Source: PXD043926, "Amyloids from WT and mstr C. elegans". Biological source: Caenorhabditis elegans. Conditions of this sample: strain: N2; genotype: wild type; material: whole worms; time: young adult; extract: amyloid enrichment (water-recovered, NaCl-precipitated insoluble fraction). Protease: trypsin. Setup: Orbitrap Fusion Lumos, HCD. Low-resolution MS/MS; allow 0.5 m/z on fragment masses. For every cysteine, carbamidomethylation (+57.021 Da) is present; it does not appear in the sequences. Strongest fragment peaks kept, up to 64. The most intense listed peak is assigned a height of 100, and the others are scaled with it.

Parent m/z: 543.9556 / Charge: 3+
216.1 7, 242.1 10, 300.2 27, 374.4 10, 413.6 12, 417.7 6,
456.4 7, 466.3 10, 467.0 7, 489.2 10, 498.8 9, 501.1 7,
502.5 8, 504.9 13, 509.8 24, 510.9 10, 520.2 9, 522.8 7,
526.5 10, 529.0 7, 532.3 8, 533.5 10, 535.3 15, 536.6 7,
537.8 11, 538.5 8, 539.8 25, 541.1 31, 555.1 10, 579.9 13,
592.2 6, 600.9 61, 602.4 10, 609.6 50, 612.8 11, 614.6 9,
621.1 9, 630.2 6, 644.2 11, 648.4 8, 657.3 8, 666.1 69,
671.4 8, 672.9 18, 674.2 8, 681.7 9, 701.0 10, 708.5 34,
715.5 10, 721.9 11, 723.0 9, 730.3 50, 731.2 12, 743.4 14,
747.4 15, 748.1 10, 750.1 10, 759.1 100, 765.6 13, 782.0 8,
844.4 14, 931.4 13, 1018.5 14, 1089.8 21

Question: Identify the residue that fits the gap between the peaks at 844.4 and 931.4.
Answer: The spacing of 87.0 matches serine (S), whose residue mass is 87.0.

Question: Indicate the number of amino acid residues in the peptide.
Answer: Residues: 16.

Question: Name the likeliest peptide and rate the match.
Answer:
1) LGELQASSGGKLDQAR 99%

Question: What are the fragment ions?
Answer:
374.4: y3+
489.2: y4+
602.4: y5+
844.4: y8+
931.4: y9+
466.3: y9++
1018.5: y10+
509.8: y10++
609.6: y12++
666.1: y13++
759.1: y15++
300.2: b3+
541.1: b5+
671.4: a7+
730.3: y6+ or y14++

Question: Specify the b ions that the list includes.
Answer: b3 and b5.

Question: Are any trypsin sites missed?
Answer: Yes: after K11 (1 in all).